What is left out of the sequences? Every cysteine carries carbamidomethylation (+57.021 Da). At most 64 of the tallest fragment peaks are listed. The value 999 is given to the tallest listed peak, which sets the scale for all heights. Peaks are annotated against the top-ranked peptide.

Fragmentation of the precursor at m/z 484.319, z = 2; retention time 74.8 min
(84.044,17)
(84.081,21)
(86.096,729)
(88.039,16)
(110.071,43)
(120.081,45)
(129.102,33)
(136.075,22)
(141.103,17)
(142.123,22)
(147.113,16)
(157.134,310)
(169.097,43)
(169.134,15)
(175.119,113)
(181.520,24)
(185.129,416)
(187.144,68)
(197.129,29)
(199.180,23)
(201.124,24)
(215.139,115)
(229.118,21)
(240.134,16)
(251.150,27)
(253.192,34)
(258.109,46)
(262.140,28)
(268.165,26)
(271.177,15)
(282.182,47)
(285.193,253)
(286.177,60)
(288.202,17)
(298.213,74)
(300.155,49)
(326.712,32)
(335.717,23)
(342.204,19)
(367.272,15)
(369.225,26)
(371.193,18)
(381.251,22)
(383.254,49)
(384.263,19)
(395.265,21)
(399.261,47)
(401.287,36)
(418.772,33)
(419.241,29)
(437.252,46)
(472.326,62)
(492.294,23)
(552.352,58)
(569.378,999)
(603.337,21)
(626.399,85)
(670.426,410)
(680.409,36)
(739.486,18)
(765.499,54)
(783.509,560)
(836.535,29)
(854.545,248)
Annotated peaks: 175.119 (y1) | 288.202 (y2) | 401.287 (y3) | 472.326 (y4) | 569.378 (y5) | 285.193 (y5(2+)) | 670.426 (y6) | 335.717 (y6(2+)) | 783.509 (y7) | 854.545 (y8) | 185.129 (b2) | 298.213 (b3) | 399.261 (b4) | 271.177 (y2-NH3) | 384.263 (y3-NH3) | 552.352 (y5-NH3) | 326.712 (y6-H2O(2+)) | 765.499 (y7-H2O) | 383.254 (y7-H2O(2+)) | 836.535 (y8-H2O) | 418.772 (y8-H2O(2+)) | 381.251 (b4-H2O) | 157.134 (a2) | 141.103 (internal-PA-CO) | 169.097 (internal-PA) | 187.144 (internal-LT-CO) | 197.129 (internal-LT-H2O) | 215.139 (internal-LT) | 268.165 (internal-ALT-H2O) | 282.182 (internal-PAL) | 286.177 (internal-ALT) | 395.265 (internal-PALL) | 86.096 (L/I immonium)
Best hit: LALTPALLR
Assignment confidence: 0.99
Molecular formula: C45H82N12O11
Calculated mass: 966.6226 Da
Matched intensity: 85%
Bonds covered: 8 of 8
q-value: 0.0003
Protein's organism: Toxoplasma gondii
Precursor neutral mass: 966.623 Da
Residues the ladder does not order: none

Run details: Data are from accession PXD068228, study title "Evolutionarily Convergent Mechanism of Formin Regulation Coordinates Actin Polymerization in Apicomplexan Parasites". The sample was prepared from Toxoplasma gondii ME49. Experimental condition: strain: ME49; extract: in-gel tryptic digest. Proteolysis was carried out with trypsin. For these measurements the instrument was Orbitrap Eclipse.